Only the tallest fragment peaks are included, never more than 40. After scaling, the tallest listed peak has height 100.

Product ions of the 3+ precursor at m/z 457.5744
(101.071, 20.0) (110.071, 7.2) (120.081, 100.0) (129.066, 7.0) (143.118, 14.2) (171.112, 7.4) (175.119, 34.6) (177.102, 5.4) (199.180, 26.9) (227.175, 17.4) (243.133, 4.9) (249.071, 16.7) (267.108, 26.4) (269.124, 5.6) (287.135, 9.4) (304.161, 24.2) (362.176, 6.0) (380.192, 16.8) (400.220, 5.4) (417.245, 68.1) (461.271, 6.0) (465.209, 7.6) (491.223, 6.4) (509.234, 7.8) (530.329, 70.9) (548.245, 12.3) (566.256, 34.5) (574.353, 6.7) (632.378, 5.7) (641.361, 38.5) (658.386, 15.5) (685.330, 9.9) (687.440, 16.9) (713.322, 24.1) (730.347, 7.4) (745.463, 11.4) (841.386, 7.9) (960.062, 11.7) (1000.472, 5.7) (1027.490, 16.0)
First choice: EHLEGFQLLER [99%]
Modified residues: none
Monoisotopic mass: 1369.6990 Da
Precursor error: +1.7 ppm
Intensity explained: 79%
Backbone bonds with an ion: 9 of 10
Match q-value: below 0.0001
Source protein: Tyrosine 3-monooxygenase (Th, P04177)
Location: 251-261
Organism: Rattus norvegicus
Neutral mass: 1369.701 Da
What each peak is:
175.119: y_1
304.161: y_2
417.245: y_3
530.329: y_4
658.386: y_5
267.108: b_2
380.192: b_3
509.234: b_4
566.256: b_5
713.322: b_6
841.386: b_7
287.135: y_2-NH3
400.220: y_3-NH3
641.361: y_5-NH3
491.223: b_4-H2O
548.245: b_5-H2O
685.330: a_6
199.180: internal LL-CO
227.175: internal LL
243.133: internal LE
101.071: immonium Q
110.071: immonium H
120.081: immonium F

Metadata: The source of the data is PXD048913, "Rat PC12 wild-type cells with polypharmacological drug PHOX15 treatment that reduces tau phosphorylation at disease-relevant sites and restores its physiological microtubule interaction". Sample species: Rattus norvegicus. The protein sample was treated with trypsin for digestion. Measured on Q Exactive.